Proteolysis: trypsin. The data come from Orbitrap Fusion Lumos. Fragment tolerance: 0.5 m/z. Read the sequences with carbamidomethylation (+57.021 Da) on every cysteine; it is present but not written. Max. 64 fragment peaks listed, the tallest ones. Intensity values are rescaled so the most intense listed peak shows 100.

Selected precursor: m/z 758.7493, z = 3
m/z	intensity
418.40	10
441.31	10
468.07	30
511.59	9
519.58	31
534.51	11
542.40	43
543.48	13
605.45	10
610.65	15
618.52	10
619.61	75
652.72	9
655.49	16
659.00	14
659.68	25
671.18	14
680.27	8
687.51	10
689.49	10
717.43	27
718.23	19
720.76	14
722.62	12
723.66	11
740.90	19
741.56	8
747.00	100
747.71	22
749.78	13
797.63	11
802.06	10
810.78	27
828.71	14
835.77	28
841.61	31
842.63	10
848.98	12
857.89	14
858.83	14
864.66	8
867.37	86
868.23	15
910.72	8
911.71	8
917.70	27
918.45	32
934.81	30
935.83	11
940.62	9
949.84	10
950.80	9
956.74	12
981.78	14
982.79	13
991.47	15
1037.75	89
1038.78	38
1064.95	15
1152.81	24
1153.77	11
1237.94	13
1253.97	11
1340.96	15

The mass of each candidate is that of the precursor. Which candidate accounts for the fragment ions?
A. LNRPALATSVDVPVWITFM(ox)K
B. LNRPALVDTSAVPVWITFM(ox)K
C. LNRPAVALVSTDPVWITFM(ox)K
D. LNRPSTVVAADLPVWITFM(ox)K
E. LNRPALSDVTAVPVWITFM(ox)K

(C)
Matching b and y ions: 15 for A, 16 for B, 26 for C, 15 for D and 16 for E.

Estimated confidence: near certain, 99%
Peak identities:
* 441.31 = y3
* 542.40 = y4
* 655.49 = y5
* 841.61 = y6
* 940.62 = y7
* 1037.75 = y8
* 519.58 = y8^2
* 1152.81 = y9
* 1340.96 = y11
* 671.18 = y11^2
* 720.76 = y12^2
* 722.62 = b7
* 835.77 = b8
* 418.40 = b8^2
* 934.81 = b9
* 468.07 = b9^2
* 511.59 = b10^2
* 1237.94 = b12
* 619.61 = b12^2
* 810.78 = b15^2
* 867.37 = b16^2
* 991.47 = b18^2
* 1064.95 = b19^2
* 534.51 = b5-18
* 610.65 = b12-18^2
* 659.00 = b13-18^2
* 917.70 = b17^2 or b9-17
* 543.48 = y4 iso1
* 842.63 = y6 iso1
* 935.83 = b9 iso1
* 1038.78 = y8 iso1
* 1153.77 = y9 iso1